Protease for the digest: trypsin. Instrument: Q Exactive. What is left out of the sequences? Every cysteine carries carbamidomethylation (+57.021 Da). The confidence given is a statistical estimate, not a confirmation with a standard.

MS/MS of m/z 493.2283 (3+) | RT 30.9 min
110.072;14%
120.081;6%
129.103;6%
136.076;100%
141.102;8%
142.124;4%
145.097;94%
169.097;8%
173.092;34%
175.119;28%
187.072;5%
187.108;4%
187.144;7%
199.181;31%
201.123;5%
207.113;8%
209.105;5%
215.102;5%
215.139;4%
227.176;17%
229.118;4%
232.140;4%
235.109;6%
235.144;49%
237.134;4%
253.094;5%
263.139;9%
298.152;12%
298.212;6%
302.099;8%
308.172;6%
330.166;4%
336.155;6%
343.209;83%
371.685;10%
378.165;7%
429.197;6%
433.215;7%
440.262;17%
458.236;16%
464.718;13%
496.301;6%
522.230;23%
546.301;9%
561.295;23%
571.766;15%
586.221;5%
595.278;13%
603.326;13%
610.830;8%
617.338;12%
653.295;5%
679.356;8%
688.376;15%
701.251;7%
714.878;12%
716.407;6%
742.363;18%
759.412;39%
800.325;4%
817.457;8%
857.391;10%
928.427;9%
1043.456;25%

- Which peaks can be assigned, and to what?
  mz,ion
175.119,y1 +R
343.209,y3 +PA
458.236,y4 +D
298.152,y5^2 +H
742.363,y6 +F
371.685,y6^2
857.391,y7 +D
429.197,y7^2
928.427,y8 +A
464.718,y8^2
1043.456,y9 +D
522.230,y9^2
571.766,y10^2 +V
653.295,y11^2 +Y
173.092,b2 +TA
336.155,b3 +Y
145.097,a2
141.102,internal PA-CO
169.097,internal PA
187.072,internal DA
187.108,internal VD-CO
207.113,internal AY-CO
215.102,internal VD
235.109,internal AY
235.144,internal YV-CO
253.094,internal HD
263.139,internal YV
302.099,internal DAD
378.165,internal YVD
110.072,immonium H
120.081,immonium F
136.076,immonium Y

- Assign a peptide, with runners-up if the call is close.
  TAYVDADFHDPAR 0.99
Probably mixed in: LLAAAINSGR (2+), giving b2 227.176, y2 232.140, b3 298.212, y4 433.215, y5 546.301, y6 617.338, y7 688.376, y8 759.412